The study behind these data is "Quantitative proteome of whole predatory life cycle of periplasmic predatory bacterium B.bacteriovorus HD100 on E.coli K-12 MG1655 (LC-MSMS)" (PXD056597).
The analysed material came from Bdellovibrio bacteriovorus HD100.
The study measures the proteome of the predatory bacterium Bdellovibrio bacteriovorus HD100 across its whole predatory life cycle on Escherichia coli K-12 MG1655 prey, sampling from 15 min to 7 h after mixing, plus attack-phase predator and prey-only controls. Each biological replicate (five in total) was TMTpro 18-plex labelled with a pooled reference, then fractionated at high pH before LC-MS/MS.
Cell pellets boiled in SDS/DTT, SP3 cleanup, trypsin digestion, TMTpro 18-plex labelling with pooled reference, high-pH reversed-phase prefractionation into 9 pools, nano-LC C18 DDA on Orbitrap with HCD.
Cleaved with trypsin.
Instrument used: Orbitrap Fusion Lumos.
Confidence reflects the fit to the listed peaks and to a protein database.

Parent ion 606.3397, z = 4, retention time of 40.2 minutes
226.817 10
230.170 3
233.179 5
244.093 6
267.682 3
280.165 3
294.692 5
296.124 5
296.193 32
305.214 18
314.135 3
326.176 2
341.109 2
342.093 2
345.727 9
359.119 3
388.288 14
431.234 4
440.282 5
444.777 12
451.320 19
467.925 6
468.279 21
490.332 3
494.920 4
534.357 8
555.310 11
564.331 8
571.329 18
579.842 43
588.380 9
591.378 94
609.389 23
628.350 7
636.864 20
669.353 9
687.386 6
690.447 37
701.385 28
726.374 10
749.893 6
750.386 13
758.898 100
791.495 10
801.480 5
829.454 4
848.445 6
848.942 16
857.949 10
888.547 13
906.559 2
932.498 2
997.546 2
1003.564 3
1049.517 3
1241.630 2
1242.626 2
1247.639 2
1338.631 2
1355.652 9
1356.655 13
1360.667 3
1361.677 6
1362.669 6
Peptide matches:
1. [+304.2071]-YSNGK[+304.2071]NEDPTVGTK[+304.2071] (confidence 99%)
PTMs: a TMTpro tag on the N-terminus, a TMTpro tag on K5 and a TMTpro tag on K14; Formula: C87[13C]21H175N21[15N]6O34; Theoretical neutral mass: 2421.3321 Da; Precursor mass error: -1.0 ppm; Matched intensity: 81%; Bonds covered: 11 of 13; From protein: Major outer membrane protein (Bd0427, Q6MQN4); Species: Bdellovibrio bacteriovorus
Annotation:
  244.093 int. NE
  267.682 y2-H2O^2+
  296.124 int. DPT-H2O
  296.193 y3-H2O^2+
  305.214 tag ion
  314.135 int. DPT
  341.109 int. NED-H2O
  345.727 y4-H2O^2+
  359.119 int. NED
  440.282 a1
  444.777 y6-H2O^2+
  451.320 y1
  468.279 b1
  490.332 int. GK[+304.2071]
  534.357 y2-H2O
  555.310 b2
  571.329 b5-NH3^2+
  579.842 b5^2+
  591.378 y3-H2O
  609.389 y3
  628.350 b6-NH3^2+
  636.864 b6^2+
  669.353 b3
  690.447 y4-H2O
  701.385 b7^2+
  726.374 b4
  749.893 b8-H2O^2+
  750.386 b8-NH3^2+
  758.898 b8^2+
  791.495 y5-H2O
  848.942 b10-H2O^2+
  857.949 b10^2+
  888.547 y6-H2O
  906.559 y6
  1247.639 y9-NH3